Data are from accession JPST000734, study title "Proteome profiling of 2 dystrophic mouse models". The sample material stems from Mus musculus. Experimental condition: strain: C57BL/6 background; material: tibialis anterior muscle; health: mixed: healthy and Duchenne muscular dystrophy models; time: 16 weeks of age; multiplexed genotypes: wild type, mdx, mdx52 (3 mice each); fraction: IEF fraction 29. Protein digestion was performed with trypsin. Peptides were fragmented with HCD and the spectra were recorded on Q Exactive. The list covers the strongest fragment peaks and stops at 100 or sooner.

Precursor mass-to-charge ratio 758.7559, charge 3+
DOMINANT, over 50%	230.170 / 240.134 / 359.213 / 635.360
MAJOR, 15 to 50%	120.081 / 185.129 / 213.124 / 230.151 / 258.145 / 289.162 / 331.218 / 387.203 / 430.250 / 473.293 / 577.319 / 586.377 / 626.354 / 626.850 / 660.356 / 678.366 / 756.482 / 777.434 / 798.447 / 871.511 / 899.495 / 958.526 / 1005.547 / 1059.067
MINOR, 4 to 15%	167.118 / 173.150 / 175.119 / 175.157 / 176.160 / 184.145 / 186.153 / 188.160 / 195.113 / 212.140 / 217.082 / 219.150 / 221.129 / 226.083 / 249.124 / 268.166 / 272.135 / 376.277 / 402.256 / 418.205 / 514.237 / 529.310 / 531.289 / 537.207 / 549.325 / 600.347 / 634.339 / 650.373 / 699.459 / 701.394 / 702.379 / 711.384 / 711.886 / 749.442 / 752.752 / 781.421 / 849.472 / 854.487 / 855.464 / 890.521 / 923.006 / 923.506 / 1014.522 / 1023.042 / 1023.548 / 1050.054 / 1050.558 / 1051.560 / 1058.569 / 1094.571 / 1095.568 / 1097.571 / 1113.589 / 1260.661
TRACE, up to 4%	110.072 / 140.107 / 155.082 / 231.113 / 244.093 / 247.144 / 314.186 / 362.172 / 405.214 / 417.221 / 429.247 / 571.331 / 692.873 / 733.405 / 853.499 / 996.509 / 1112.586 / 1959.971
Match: (tmt)-EAFTVIDQNRDGIID(-h2o)K(tmt), 0.90
Elemental formula: C95[13C]8H166N24[15N]2O31
Monoisotopic mass: 2273.2421 Da
Matched intensity: 55%
Neutral mass: 2273.246 Da
Annotation: intact tag 230.170, y9²⁺ 635.360, b1 359.213, y3 586.377, b4 678.366, y5 756.482, b2 430.250, b7 1005.547, b5 777.434, immonium F 120.081, b3 577.319, a1 331.218, y2 473.293, y9-NH3²⁺ 626.850, y9-H2O²⁺ 626.354, y6 871.511, b4-H2O 660.356, y15²⁺ 958.526, b6 890.521, a3 549.325, int FT-CO 221.129, y14²⁺+i 923.506, a2 402.256, int DQNR 514.237, y13²⁺ 849.472, a5 749.442, y1 376.277, int FT 249.124, precursor-H2O³⁺ 752.752, y4 699.459, int RD 272.135, y14²⁺ 923.006, y6-NH3 854.487, a4 650.373, b10²⁺ 702.379, y8²⁺ 571.331, int DQ 244.093, y6-H2O 853.499, int FT-H2O 231.113, y10²⁺ 692.873